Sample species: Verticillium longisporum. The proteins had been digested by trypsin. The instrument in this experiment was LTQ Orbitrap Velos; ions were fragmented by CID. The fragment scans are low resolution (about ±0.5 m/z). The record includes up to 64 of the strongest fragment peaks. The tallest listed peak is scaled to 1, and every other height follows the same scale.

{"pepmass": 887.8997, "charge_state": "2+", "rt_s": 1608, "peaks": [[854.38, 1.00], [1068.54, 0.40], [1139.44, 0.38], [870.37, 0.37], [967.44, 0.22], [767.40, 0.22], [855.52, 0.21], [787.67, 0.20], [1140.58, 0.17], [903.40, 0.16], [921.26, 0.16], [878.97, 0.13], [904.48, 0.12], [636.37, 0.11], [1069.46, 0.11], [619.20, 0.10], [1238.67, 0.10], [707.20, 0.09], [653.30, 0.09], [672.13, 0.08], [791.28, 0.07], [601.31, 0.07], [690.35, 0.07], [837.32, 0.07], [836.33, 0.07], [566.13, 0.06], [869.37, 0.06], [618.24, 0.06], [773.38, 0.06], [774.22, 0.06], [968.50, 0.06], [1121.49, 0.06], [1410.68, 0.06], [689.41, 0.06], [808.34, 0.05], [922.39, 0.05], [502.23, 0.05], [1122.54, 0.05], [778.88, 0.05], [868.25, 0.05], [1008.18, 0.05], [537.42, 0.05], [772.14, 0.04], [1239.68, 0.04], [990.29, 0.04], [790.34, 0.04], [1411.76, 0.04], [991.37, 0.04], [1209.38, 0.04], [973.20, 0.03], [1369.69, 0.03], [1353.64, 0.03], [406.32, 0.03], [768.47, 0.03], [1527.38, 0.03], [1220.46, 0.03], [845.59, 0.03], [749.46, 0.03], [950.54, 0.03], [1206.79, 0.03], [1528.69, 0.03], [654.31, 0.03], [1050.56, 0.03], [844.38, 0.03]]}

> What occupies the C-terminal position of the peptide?
It is lysine (K).

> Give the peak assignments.
406.32 (y(4)+) | 566.13 (y(5)+) | 653.30 (y(6)+) | 767.40 (y(7)+) | 854.38 (y(8)+) | 967.44 (y(9)+) | 1068.54 (y(10)+) | 1139.44 (y(11)+) | 1238.67 (y(12)+) | 1353.64 (y(13)+) | 1410.68 (y(14)+) | 787.67 (y(15)++) | 844.38 (y(16)++) | 636.37 (b(6)+) | 707.20 (b(7)+) | 808.34 (b(8)+) | 921.26 (b(9)+) | 1209.38 (b(12)+) | 1369.69 (b(13)+) | 749.46 (y(7)-H2O+) | 836.33 (y(8)-H2O+) | 837.32 (y(8)-NH3+) | 950.54 (y(9)-NH3+) | 1050.56 (y(10)-H2O+) | 1121.49 (y(11)-H2O+) | 1220.46 (y(12)-H2O+) | 618.24 (b(6)-H2O+) | 619.20 (b(6)-NH3+) | 689.41 (b(7)-H2O+) | 690.35 (b(7)-NH3+) | 790.34 (b(8)-H2O+) | 791.28 (b(8)-NH3+) | 903.40 (b(9)-H2O+) | 878.97 (precursor-H2O++) | 654.31 (y(6)+ isotope) | 768.47 (y(7)+ isotope) | 855.52 (y(8)+ isotope) | 922.39 (b(9)+ isotope) | 968.50 (y(9)+ isotope) | 1069.46 (y(10)+ isotope) | 1140.58 (y(11)+ isotope) | 1239.68 (y(12)+ isotope) | 1411.76 (y(14)+ isotope)

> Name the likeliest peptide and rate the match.
SNYGDVATISNSC[+57.0215]GTTK (99%)

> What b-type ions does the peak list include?
b6, b7, b8, b9, b12 and b13.

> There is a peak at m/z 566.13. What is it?
The peak at m/z 566.13 is assigned to y(5)+, which represents the last 5 residues (CGTTK), charge 1+.